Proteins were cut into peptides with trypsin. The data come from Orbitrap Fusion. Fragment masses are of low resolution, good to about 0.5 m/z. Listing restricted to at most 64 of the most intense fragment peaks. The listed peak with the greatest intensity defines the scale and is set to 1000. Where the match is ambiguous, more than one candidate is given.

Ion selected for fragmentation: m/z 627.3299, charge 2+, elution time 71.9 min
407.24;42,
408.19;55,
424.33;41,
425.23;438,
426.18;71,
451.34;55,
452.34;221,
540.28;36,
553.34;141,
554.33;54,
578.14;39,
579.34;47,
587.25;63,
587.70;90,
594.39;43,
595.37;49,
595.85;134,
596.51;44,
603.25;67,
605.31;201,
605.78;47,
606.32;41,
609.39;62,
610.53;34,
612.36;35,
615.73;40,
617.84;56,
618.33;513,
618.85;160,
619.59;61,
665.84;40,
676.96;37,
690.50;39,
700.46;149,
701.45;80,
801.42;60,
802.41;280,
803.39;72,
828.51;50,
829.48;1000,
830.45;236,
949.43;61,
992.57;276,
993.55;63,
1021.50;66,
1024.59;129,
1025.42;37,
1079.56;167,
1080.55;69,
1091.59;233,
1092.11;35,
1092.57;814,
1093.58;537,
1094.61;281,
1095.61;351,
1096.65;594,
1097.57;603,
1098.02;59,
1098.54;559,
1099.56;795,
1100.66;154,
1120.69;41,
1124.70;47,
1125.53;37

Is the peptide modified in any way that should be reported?
Yes, report a TMTpro tag on the N-terminus.

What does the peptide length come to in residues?
Residue count: 7.

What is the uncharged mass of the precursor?
Take the m/z, subtract 1.00728, multiply what remains by 2, and you get 1252.645 Da.

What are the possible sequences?
#1 (tmtpro)-FTFEYSR (confidence 99%)

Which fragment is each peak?
425.23 [y3 +YSR], 802.41 [y6 +TFE], 452.34 [b1 +(tmtpro)-F], 553.34 [b2 +T], 700.46 [b3 +F], 829.48 [b4 +E], 992.57 [b5 +Y], 1079.56 [b6 +S], 407.24 [y3-H2O], 408.19 [y3-NH3], 424.33 [a1], 618.33 [prec-H2O^2], 426.18 [y3 iso1], 803.39 [y6 iso1], 830.45 [b4 iso1], 993.55 [b5 iso1], 1080.55 [b6 iso1]

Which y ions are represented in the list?
y3 and y6.